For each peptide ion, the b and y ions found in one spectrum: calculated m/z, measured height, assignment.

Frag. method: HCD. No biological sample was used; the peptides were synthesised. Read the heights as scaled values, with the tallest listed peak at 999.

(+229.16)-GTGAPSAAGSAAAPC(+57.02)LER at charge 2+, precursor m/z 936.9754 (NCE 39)
175.119 : 539 = y1
287.192 : 260 = b1
304.162 : 60 = y2
388.239 : 270 = b2
445.261 : 819 = b3
516.298 : 999 = b4
674.329 : 340 = y5
700.383 : 190 = b6
745.366 : 120 = y6
771.420 : 170 = b7
816.403 : 120 = y7
842.457 : 140 = b8
887.440 : 80 = y8
899.478 : 70 = b9
974.472 : 80 = y9
986.510 : 90 = b10
1031.494 : 170 = y10
1057.548 : 160 = b11
1102.531 : 150 = y11
1128.585 : 220 = b12
1173.568 : 110 = y12
1199.622 : 150 = b13
1260.600 : 90 = y13
1357.653 : 490 = y14
1428.690 : 40 = y15
1485.711 : 60 = y16
1586.759 : 30 = y17

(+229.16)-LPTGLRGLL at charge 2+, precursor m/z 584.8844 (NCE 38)
132.102 : 40 = y1
245.186 : 20 = y2
343.254 : 719 = b1
413.761 : 20 = y8²⁺
434.284 : 190 = b6²⁺
458.309 : 20 = y4
462.795 : 50 = b7²⁺
519.337 : 50 = b8²⁺
541.355 : 50 = b3
571.393 : 10 = y5
598.376 : 130 = b4
628.414 : 40 = y6
711.460 : 90 = b5
729.462 : 50 = y7
826.515 : 999 = y8

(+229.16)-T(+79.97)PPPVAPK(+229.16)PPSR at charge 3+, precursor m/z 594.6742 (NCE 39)
175.119 : 160 = y1
359.204 : 20 = y3
411.184 : 420 = b1
455.787 : 270 = y6²⁺
456.257 : 220 = y4
491.306 : 150 = y7²⁺
508.237 : 30 = b2
540.840 : 40 = y8²⁺
589.366 : 480 = y9²⁺
605.290 : 50 = b3
637.893 : 999 = y10²⁺
663.883 : 10 = b8²⁺
686.419 : 450 = y11²⁺
801.411 : 20 = b5
813.514 : 30 = y5
910.567 : 330 = y6
981.604 : 150 = y7
1080.673 : 60 = y8
1177.725 : 290 = y9
1274.778 : 320 = y10

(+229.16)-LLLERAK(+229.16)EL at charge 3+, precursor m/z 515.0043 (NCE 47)
132.102 : 60 = y1
343.254 : 869 = b1
423.274 : 90 = y5²⁺
427.787 : 100 = b5²⁺
456.338 : 999 = b2
463.305 : 10 = b6²⁺
487.795 : 30 = y6²⁺
544.337 : 80 = y7²⁺
569.422 : 400 = b3
600.879 : 150 = y8²⁺
618.402 : 140 = y3
689.440 : 190 = y4
698.465 : 190 = b4
925.603 : 70 = b6
974.583 : 20 = y6
1087.667 : 20 = y7
1200.751 : 10 = y8

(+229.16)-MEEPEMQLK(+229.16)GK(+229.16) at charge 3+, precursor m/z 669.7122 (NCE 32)
361.211 : 230 = b1
376.276 : 100 = y1
395.781 : 110 = y3²⁺
433.297 : 400 = y2
452.323 : 190 = y4²⁺
490.253 : 330 = b2
516.352 : 100 = y5²⁺
581.873 : 380 = y6²⁺
619.296 : 609 = b3
646.394 : 40 = y7²⁺
694.920 : 999 = y8²⁺
759.442 : 240 = y9²⁺
787.920 : 220 = b9²⁺
790.555 : 190 = y3
816.430 : 70 = b10²⁺
823.963 : 380 = y10²⁺
845.391 : 340 = b5
903.639 : 110 = y4
976.432 : 120 = b6
1031.698 : 40 = y5
1104.490 : 140 = b7
1162.738 : 50 = y6
1217.574 : 60 = b8
1388.834 : 60 = y8

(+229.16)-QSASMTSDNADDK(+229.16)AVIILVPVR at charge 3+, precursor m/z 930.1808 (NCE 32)
175.119 : 320 = y1
358.229 : 240 = b1
371.240 : 360 = y3
445.261 : 120 = b2
470.309 : 70 = y4
516.298 : 130 = b3
583.393 : 100 = y5
603.330 : 80 = b4
668.966 : 999 = y10²⁺
696.477 : 120 = y6
726.479 : 789 = y11²⁺
734.370 : 70 = b5
783.993 : 70 = y12²⁺
809.561 : 100 = y7
819.511 : 40 = y13²⁺
835.418 : 100 = b6
876.533 : 559 = y14²⁺
905.438 : 150 = b13²⁺
922.450 : 60 = b7
940.957 : 120 = b14²⁺
977.562 : 80 = y16²⁺
979.666 : 90 = y9
990.491 : 340 = b15²⁺
1028.086 : 100 = y17²⁺
1037.477 : 370 = b8
1047.033 : 240 = b16²⁺
1093.606 : 50 = y18²⁺
1103.575 : 240 = b17²⁺
1137.122 : 130 = y19²⁺
1160.117 : 280 = b18²⁺
1172.641 : 130 = y20²⁺
1209.651 : 260 = b19²⁺
1216.157 : 270 = y21²⁺
1307.712 : 150 = b21²⁺
1337.584 : 220 = b11
1452.611 : 230 = b12

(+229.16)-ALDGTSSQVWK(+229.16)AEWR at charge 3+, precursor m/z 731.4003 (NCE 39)
175.119 : 519 = y1
301.207 : 529 = b1
361.198 : 999 = y2
414.291 : 210 = b2
459.772 : 30 = y5²⁺
490.241 : 70 = y3
529.318 : 679 = b3
552.811 : 90 = y6²⁺
561.278 : 190 = y4
586.340 : 170 = b4
602.345 : 60 = y7²⁺
666.375 : 30 = y8²⁺
687.387 : 180 = b5
709.891 : 40 = y9²⁺
753.407 : 40 = y10²⁺
774.419 : 120 = b6
803.931 : 20 = y11²⁺
816.461 : 100 = b11²⁺
832.441 : 290 = y12²⁺
851.980 : 70 = b12²⁺
861.452 : 90 = b7
889.955 : 70 = y13²⁺
916.501 : 100 = b13²⁺
918.536 : 90 = y5
946.497 : 70 = y14²⁺
989.510 : 160 = b8
1009.541 : 80 = b14²⁺
1088.578 : 110 = b9
1104.615 : 120 = y6
1203.684 : 40 = y7
1274.658 : 20 = b10
1331.742 : 10 = y8
1418.774 : 20 = y9
1505.806 : 10 = y10

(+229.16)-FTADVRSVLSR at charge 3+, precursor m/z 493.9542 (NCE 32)
175.119 : 20 = y1
377.239 : 20 = b1
408.756 : 999 = y7²⁺
478.286 : 10 = b2
549.323 : 20 = b3
561.336 : 60 = y5
609.856 : 20 = b9²⁺
653.372 : 20 = b10²⁺
664.350 : 519 = b4

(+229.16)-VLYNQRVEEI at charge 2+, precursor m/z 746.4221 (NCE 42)
132.102 : 90 = y1
261.145 : 20 = y2
329.239 : 999 = b1
442.323 : 909 = b2
502.298 : 190 = b6²⁺
551.832 : 10 = b7²⁺
605.386 : 549 = b3
616.353 : 130 = b8²⁺
645.357 : 70 = y5
680.875 : 50 = b9²⁺
719.429 : 350 = b4
773.415 : 70 = y6
847.488 : 180 = b5
887.458 : 80 = y7
1050.521 : 290 = y8
1163.605 : 250 = y9

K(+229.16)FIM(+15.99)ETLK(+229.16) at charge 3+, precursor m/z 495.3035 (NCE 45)
376.276 : 889 = y1
489.360 : 440 = y2
505.334 : 999 = b2
590.407 : 400 = y3
618.418 : 290 = b3
719.450 : 120 = y4

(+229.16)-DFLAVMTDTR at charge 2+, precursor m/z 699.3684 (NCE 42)
175.119 : 190 = y1
276.167 : 999 = y2
345.197 : 280 = b1
391.194 : 10 = y3
492.266 : 170 = b2
605.350 : 150 = b3
623.282 : 10 = y5
676.387 : 210 = b4
775.455 : 80 = b5
793.387 : 20 = y7
906.496 : 30 = b6
1053.540 : 30 = y9
1122.570 : 10 = b8

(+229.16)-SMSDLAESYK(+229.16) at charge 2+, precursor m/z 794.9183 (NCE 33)
317.202 : 290 = b1
376.276 : 589 = y1
448.243 : 190 = b2
535.275 : 110 = b3
539.339 : 150 = y2
626.371 : 440 = y3
650.302 : 999 = b4
755.414 : 280 = y4
763.386 : 300 = b5
826.451 : 290 = y5
834.423 : 220 = b6
939.535 : 539 = y6
963.465 : 290 = b7
1050.497 : 100 = b8
1054.562 : 90 = y7
1141.594 : 190 = y8
1213.561 : 80 = b9
1272.634 : 90 = y9

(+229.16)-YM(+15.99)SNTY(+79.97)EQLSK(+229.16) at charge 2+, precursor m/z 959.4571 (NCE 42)
376.276 : 839 = y1
393.234 : 999 = b1
463.308 : 979 = y2
540.269 : 90 = b2
576.392 : 450 = y3
627.301 : 40 = b3
704.450 : 280 = y4
741.344 : 50 = b4
833.493 : 170 = y5
842.392 : 30 = b5
1076.523 : 120 = y6
1177.570 : 70 = y7
1291.613 : 60 = y8
1378.645 : 30 = y9